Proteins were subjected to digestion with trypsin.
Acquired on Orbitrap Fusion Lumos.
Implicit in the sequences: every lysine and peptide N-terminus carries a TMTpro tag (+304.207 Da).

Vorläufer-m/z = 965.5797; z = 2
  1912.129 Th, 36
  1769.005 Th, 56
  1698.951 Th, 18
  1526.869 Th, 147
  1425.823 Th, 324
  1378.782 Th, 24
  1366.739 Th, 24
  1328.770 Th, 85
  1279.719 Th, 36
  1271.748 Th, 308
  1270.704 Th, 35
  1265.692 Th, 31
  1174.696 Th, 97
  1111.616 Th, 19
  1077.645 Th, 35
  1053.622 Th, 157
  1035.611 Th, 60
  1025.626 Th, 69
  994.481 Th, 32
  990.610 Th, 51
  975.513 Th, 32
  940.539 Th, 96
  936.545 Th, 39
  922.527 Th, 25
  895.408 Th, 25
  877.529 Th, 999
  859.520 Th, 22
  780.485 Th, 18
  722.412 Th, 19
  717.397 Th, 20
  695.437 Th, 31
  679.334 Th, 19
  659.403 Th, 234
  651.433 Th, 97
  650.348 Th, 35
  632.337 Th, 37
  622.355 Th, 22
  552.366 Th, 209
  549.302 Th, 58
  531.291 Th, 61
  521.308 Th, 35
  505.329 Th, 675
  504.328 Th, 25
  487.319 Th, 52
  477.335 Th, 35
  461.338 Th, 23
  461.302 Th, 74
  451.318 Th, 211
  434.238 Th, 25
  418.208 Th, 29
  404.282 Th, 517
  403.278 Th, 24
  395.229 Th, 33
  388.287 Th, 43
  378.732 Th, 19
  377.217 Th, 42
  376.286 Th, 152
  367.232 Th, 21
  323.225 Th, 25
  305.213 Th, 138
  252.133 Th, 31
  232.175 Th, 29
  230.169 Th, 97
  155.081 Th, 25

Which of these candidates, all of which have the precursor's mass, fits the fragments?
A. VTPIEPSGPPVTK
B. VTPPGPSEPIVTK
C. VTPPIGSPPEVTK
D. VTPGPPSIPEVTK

Best fit: D
Matched b and y ions: 10 for A, 14 for B, 13 for C and 18 for D.

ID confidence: 0.99
Marked peaks:
  155.081 int PG
  252.133 int PGP
  305.213 cleaved tag
  376.286 a1
  395.229 int PPSI
  404.282 b1
  451.318 y1
  477.335 a2
  487.319 b2-H2O
  505.329 b2
  549.302 int PGPPSI
  552.366 y2
  651.433 y3
  659.403 b4
  859.520 y5-H2O
  877.529 y5
  922.527 b7-H2O
  940.539 b7
  990.610 y6
  1025.626 a8
  1035.611 b8-H2O
  1053.622 b8
  1077.645 y7
  1174.696 y8
  1271.748 y9
  1279.719 b10
  1328.770 y10
  1378.782 b11
  1425.823 y11
  1526.869 y12